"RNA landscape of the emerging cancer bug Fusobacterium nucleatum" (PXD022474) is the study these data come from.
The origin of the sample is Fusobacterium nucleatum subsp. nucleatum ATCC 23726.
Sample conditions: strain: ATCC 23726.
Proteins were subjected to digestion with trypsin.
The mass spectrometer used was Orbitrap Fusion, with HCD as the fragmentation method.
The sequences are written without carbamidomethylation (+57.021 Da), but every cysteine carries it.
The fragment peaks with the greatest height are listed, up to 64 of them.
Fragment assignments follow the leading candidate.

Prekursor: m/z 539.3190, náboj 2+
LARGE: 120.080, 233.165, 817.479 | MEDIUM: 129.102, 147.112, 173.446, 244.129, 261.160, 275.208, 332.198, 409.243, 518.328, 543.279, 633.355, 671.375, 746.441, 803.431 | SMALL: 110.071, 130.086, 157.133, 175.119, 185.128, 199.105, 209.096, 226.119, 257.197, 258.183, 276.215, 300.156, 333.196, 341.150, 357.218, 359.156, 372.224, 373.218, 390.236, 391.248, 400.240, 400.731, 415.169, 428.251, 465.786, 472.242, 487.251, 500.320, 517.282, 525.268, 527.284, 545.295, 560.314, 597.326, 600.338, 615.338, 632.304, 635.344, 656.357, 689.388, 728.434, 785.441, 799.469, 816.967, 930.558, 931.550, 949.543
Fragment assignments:
- 120.080: immonium F
- 129.102: y(1)-H2O
- 130.086: y(1)-NH3
- 147.112: y(1)
- 157.133: internal IA-CO
- 185.128: internal IA
- 233.165: a(2)
- 244.129: internal DK
- 257.197: y(2)-H2O
- 258.183: y(2)-NH3
- 261.160: b(2)
- 275.208: y(2)
- 300.156: internal ALD
- 332.198: b(3)
- 359.156: internal DKD
- 372.224: y(3)-H2O
- 390.236: y(3)
- 400.240: y(7)-H2O(2+)
- 400.731: y(7)-NH3(2+)
- 409.243: y(7)(2+)
- 428.251: internal ALDK
- 465.786: y(8)(2+)
- 472.242: internal LDKD
- 487.251: internal DKDK
- 500.320: y(4)-H2O
- 518.328: y(4)
- 560.314: b(5)
- 615.338: y(5)-H2O
- 633.355: y(5)
- 671.375: b(6)-NH3
- 728.434: y(6)-H2O
- 746.441: y(6)
- 799.469: y(7)-H2O
- 803.431: b(7)
- 817.479: y(7)
- 930.558: y(8)
Top hit: FIALDKDKK
ID confidence: high, 99%
Monoisotopic mass: 1076.6230 Da
Explained intensity: 84%
Bonds covered: 8 of 8
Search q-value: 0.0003
Protein match: L-serine ammonia-lyase (sdaA, D5RCJ4)
Location: 88-96